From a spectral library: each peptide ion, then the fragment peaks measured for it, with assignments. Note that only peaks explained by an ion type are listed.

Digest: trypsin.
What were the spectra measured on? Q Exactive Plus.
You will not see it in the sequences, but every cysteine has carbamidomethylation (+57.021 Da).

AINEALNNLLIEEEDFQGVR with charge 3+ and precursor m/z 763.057
157.13 35 a2
175.12 34 y1
185.13 13 b2
199.18 6 internal LL-28
215.14 11 internal IE-28
227.17 5 internal LL
228.14 4 internal IN
229.09 4 internal NN
231.10 4 internal EE-28
241.08 10 internal EE-18
243.13 13 internal IE
244.09 14 internal NE
259.09 6 internal EE
297.12 4 internal NEA-18
299.17 14 b3
315.13 15 internal NEA
331.21 36 y3
342.18 6 internal LNN
428.21 14 b4
442.24 4 y4-17
455.26 6 internal LNNL
459.27 19 y4
482.22 4 b5-17
499.25 17 b5
606.33 55 y5
612.33 6 b6
709.35 4 b7-17
721.36 49 y6
726.38 4 b7
823.39 21 b8-17
832.40 5 y7-18
840.42 30 b8
850.40 60 y7
936.48 21 b9-17
953.50 39 b9
961.43 10 y8-18
979.45 56 y8
1049.56 14 b10-17
1066.59 14 b10
1090.47 21 y9-18
1108.49 100 y9
1221.57 72 y10
Chance of being right: 99%